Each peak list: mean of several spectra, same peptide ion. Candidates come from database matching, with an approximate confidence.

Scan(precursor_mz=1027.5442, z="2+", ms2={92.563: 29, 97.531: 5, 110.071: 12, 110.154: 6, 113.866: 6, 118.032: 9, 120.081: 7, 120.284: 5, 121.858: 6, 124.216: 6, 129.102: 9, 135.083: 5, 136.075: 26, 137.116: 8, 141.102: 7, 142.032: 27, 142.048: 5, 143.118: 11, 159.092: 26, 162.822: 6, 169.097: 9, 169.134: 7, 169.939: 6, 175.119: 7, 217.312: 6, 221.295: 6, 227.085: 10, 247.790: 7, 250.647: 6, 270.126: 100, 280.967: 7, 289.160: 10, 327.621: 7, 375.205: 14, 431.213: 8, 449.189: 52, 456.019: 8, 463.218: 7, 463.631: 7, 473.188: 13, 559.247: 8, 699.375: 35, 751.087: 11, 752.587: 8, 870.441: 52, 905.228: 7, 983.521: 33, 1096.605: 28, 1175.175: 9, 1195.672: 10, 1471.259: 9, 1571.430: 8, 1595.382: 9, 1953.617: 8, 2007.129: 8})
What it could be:
  AERGIATC[Carbamidomethyl]VLLGNPAEINR, 90%
Elemental formula: C86H148N28O28S; Calculated mass: 2053.0739 Da; Matched intensity: 23%; Bond coverage: 7 of 18; Protein match: Phosphate acetyltransferase (pta, P0A9M8); Residues: 425-443; Residues whose order the peaks leave open: A1-T7, G12-I17
Peak assignments: y1 175.119, y2 289.160, b7 699.375, y8 870.441, y9 983.521, y10 1096.605, y11 1195.672

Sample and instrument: Sample origin: Escherichia coli. Note that fragmentation was by HCD.